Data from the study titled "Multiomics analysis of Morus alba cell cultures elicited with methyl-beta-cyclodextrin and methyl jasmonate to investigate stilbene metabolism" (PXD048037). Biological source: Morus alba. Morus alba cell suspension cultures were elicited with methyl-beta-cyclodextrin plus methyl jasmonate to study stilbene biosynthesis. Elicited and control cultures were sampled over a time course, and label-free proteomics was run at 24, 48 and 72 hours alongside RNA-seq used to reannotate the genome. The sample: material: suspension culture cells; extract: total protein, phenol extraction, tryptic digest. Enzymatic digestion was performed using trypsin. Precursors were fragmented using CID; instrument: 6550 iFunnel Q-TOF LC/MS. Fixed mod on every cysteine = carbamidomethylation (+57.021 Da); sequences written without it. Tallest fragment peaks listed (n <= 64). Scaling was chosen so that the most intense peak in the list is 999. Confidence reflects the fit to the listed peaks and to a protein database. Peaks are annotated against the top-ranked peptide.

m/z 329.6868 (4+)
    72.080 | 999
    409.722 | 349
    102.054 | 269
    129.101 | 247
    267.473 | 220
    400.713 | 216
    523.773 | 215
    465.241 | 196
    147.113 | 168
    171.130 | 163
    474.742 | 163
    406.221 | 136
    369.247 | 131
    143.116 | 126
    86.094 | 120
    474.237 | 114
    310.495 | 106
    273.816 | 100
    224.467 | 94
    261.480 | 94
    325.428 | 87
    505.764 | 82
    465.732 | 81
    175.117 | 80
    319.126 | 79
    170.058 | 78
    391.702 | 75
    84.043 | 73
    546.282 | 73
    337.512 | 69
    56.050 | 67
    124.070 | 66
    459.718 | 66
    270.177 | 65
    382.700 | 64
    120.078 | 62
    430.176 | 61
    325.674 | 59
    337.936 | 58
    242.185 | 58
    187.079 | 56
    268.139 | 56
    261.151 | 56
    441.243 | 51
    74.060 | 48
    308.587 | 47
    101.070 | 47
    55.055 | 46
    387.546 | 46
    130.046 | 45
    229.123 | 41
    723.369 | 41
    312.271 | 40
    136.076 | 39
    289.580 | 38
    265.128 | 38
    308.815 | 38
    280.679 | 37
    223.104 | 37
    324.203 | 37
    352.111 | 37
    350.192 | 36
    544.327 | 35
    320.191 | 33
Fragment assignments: V immonium 72.08, y1^2 74.06, E-H2O immonium 84.04, L/I immonium 86.09, E immonium 102.05, a2 129.10, y1 147.11, a3 242.19, b3 270.18, y4^2 280.68, prec-NH3^4 325.43, b4 369.25, y6-H2O^2 400.71, y10^3 406.22, y6^2 409.72, y7-H2O^2 465.24, y7-NH3^2 465.73, y7^2 474.24, y8^2 523.77
Call: VGIVEEEEKRK
How sure: high, 90%
Modified residues: none; Molecular formula: C56H98N16O20; Precursor mass error: +2.9 ppm; Share of listed intensity explained: 54%; Protein: Protein vip1 (L484_017758, W9RDT5); Precursor neutral mass: 1314.718 Da